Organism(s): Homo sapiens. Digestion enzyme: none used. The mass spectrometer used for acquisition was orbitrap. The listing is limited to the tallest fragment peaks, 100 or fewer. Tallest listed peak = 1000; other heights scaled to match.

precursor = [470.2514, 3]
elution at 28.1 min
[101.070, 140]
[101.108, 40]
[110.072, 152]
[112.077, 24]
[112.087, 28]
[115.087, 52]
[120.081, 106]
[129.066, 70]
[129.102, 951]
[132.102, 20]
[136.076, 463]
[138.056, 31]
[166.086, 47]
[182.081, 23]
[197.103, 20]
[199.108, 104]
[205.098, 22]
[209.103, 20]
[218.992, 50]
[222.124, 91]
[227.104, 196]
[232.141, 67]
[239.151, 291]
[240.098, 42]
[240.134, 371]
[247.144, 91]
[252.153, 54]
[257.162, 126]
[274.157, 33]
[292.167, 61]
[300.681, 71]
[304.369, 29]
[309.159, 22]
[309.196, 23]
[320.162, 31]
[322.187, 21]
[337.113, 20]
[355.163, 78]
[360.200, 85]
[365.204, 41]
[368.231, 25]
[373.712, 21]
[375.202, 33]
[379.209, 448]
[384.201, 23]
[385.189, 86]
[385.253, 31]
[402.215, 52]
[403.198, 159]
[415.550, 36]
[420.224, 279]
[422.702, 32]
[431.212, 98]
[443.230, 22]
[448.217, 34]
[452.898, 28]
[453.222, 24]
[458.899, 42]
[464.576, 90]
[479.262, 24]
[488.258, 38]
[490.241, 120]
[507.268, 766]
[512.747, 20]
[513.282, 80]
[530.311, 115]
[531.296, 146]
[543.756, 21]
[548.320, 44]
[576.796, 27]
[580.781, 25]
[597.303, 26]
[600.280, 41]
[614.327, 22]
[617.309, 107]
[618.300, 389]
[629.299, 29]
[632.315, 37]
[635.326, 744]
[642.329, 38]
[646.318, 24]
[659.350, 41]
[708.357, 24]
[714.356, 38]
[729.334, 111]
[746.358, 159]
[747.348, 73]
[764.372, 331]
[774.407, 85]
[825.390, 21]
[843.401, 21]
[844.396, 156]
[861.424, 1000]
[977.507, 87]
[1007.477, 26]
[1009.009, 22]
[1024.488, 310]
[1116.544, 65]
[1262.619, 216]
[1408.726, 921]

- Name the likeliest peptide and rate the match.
  KQKYPEQQGRF
Estimated confidence: 0.99

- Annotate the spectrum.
  101.070 immonium Q, 101.108 a1+, 112.087 immonium R-NH3, 120.081 b2-H2O++, 136.076 immonium Y, 166.086 y1+, 199.108 int(PE-CO), 227.104 int(PE), 239.151 b2-H2O+, 240.134 b2-NH3+, 257.162 b2+, 292.167 int(KY), 322.187 y2+, 355.163 int(PEQ), 368.231 b3-NH3+, 379.209 y3+, 385.253 b3+, 420.224 int(QKY), 422.702 y7-NH3++, 431.212 y7++, 443.230 b7-NH3++, 464.576 precursor-NH3+++, 490.241 y4-NH3+, 507.268 y4+, 512.747 y8++, 530.311 b4-H2O+, 531.296 b4-NH3+, 548.320 b4+, 576.796 y9++, 618.300 y5-NH3+, 632.315 y10-NH3++, 635.326 y5+, 746.358 y6-H2O+, 747.348 y6-NH3+, 764.372 y6+, 774.407 b6+, 844.396 y7-NH3+, 861.424 y7+, 1024.488 y8+, 1262.619 y10-H2O+, 1408.726 precursor+

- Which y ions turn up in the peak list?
  y1, y2, y3, y4, y5, y6, y7, y8 and y9.

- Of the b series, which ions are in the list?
  b2, b3, b4 and b6.

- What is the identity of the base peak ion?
  That's y7+ at m/z 861.424, in other words the last 7 residues (PEQQGRF), charge 1+.

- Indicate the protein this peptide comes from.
  Retinoic acid receptor RXR-beta (RXRB, P28702), residues 476 to 486.